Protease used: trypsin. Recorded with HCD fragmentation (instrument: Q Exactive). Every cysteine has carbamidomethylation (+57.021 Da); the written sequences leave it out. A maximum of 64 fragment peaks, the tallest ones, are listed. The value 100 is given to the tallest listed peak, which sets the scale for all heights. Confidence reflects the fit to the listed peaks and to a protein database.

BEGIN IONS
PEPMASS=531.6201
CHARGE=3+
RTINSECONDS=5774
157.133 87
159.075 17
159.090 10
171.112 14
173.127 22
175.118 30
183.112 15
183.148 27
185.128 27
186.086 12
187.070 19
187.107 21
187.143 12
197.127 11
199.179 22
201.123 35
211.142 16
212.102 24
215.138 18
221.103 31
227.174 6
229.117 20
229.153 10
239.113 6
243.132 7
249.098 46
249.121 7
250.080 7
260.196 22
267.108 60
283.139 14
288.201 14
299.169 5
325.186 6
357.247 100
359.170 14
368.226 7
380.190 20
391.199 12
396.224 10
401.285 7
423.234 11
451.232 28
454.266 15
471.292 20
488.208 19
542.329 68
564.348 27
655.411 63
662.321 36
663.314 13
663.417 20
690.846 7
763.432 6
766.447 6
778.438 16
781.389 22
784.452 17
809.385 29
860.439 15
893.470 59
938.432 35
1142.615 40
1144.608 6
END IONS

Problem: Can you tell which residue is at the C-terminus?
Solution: Lysine [K].

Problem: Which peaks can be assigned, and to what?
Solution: y2 = 260.196, y3 = 357.247, y4 = 471.292, y5 = 542.329, y6 = 655.411, y7 = 784.452, y10 = 1142.615, b2 = 185.128, b4 = 451.232, b6 = 662.321, b7 = 809.385, b8 = 938.432, y4-NH3 = 454.266, y7-H2O = 766.447, a2 = 157.133, a4 = 423.234, PL-CO internal = 183.148, AN internal = 186.086, PL internal = 211.142, PN internal = 212.102, LE-CO internal = 215.138, EH-CO internal = 239.113, LE internal = 243.132, EH-H2O internal = 249.098, EH internal = 267.108, ANP internal = 283.139, IAN internal = 299.169, NPL internal = 325.186, PNF internal = 359.170, LEH internal = 380.190, IANP internal = 396.224, PNFE internal = 488.208

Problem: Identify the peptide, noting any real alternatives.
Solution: ALEHPNFEIANPLK
Certainty: near certain, 99%
Competing matches: none in contention

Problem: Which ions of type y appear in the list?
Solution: y2, y3, y4, y5, y6, y7 and y10.

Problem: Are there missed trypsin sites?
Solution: No missed sites.

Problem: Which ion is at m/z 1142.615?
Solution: The ion y10 gives the peak at m/z 1142.615; it corresponds to the last 10 residues (PNFEIANPLK), charge 1+.